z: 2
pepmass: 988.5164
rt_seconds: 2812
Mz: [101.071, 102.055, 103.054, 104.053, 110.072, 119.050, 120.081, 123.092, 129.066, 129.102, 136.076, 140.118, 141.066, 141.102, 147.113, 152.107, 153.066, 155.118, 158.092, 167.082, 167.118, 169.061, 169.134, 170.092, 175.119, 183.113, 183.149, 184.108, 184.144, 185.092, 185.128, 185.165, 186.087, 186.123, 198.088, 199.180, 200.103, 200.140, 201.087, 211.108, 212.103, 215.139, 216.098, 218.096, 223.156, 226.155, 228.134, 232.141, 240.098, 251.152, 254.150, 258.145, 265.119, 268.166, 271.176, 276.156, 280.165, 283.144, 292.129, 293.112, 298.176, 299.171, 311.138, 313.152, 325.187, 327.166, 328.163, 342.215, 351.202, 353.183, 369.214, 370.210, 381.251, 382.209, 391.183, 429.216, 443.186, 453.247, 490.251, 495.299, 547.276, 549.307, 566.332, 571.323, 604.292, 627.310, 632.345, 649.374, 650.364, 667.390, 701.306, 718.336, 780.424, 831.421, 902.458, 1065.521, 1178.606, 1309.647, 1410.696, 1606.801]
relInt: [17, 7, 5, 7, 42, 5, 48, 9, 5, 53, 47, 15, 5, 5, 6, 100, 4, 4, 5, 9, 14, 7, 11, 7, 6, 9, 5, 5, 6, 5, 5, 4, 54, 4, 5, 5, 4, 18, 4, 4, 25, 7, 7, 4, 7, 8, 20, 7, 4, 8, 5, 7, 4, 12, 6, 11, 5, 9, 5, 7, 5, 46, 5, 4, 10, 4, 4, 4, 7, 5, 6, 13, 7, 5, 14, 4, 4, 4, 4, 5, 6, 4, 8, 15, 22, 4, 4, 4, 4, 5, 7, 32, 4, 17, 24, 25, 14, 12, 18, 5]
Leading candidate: ANLAK[Crotonyl]TMLYAINGGVDEK
Match probability: 0.99
Modified residues: crotonylation on K5
Chemical formula: C87H142N22O28S
Calculated monoisotopic mass: 1975.0085 Da
Precursor mass error: +4.9 ppm
Explained intensity: 45%
Bonds covered: 16 of 17
Source protein: Formate acetyltransferase 1 (pflB, P09373)
Species: Escherichia coli
Precursor neutral mass: 1975.018 Da
Fragment assignments: y(1) = 147.113, y(2) = 276.156, y(3) = 391.183, y(4) = 490.251, y(5) = 547.276, y(6) = 604.292, y(7) = 718.336, y(8) = 831.421, y(9) = 902.458, y(10) = 1065.521, y(11) = 1178.606, y(12) = 1309.647, y(13) = 1410.696, b(2) = 186.087, b(3) = 299.171, b(4) = 370.210, b(5) = 566.332, y(1)-18 = 129.102, y(2)-18 = 258.145, y(7)-17 = 701.306, b(2)-17 = 169.061, b(4)-17 = 353.183, b(5)-17 = 549.307, a(2) = 158.092, a(3) = 271.176, a(4) = 342.215, internal NGGV = 328.163, internal AK[Crotonyl]T-18 = 351.202, internal AK[Crotonyl]T = 369.214, internal LAK[Crotonyl] = 381.251, internal K[Crotonyl]TM = 429.216, Imm-E = 102.055, Imm-M = 104.053, Imm-Y = 136.076

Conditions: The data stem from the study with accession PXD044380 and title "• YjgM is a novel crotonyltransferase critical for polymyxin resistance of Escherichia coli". Origin (species): Escherichia coli. Conditions of this sample: material: whole-cell protein; genotype: wild type; extract: crotonyl-lysine peptide enrichment. The sample was digested using trypsin. The instrument in this experiment was Q Exactive; ions were fragmented by HCD.